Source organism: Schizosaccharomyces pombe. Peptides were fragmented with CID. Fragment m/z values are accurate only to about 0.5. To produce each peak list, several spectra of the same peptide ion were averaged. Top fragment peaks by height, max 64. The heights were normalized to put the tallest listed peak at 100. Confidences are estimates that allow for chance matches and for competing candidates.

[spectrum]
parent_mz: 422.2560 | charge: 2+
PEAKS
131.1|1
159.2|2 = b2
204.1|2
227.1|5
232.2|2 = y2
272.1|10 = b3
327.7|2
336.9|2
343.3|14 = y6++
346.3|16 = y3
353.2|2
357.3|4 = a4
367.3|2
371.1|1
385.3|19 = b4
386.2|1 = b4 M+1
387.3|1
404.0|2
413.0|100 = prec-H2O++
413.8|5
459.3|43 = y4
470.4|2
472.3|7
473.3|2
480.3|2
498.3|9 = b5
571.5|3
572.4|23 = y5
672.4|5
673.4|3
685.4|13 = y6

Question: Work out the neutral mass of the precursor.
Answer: Computed: 842.497 Da. Method: (m/z − 1.00728) × 2.

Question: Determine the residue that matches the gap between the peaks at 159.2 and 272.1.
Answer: The difference is 112.9, which corresponds to leucine or isoleucine (L/I), residue mass 113.1.

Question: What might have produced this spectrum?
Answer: {"SALLLNGR": "high, 99%"}

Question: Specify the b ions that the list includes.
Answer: b2, b3, b4 and b5.

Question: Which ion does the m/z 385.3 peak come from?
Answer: Identity of m/z 385.3: b4 - the first 4 residues (SALL), charge 1+.